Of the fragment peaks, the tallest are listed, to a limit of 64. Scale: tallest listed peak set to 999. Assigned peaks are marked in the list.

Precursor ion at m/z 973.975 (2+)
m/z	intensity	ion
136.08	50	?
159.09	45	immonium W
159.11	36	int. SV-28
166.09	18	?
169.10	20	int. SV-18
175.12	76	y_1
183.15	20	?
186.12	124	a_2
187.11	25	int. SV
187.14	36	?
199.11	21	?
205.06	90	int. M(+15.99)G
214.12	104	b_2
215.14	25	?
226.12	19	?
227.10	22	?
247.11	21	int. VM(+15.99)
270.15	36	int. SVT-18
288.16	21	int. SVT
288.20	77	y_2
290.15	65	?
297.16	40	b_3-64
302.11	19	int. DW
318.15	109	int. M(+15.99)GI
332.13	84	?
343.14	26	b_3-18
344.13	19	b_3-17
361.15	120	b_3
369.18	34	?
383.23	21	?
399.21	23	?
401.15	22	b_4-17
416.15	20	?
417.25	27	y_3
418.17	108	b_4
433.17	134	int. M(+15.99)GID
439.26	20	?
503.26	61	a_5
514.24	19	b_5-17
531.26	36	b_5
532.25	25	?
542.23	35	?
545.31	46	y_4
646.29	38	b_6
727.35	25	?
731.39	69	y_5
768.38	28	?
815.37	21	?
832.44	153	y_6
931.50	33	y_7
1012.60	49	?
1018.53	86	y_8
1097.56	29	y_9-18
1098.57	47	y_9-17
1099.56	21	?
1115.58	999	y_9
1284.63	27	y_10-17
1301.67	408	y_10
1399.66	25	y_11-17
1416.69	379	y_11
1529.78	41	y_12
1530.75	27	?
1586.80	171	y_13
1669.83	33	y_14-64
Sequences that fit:
1) NVM(+15.99)GIDWPSVTWQELR, very high
Modified residues: oxidation on M3 | Explained intensity: 85% | Cleavages seen: 14 of 15 | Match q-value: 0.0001 | Source protein: Uncharacterized protein (DPMN_163179, A0A9D4ERL0) | Position in protein: 109-124 | Protein's organism: Dreissena polymorpha | Measured neutral mass: 1945.935 Da

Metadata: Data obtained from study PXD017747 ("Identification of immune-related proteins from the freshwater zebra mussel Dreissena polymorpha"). The sample was sourced from Dreissena polymorpha. Proteins were cut into peptides with trypsin. Instrument = Q Exactive HF.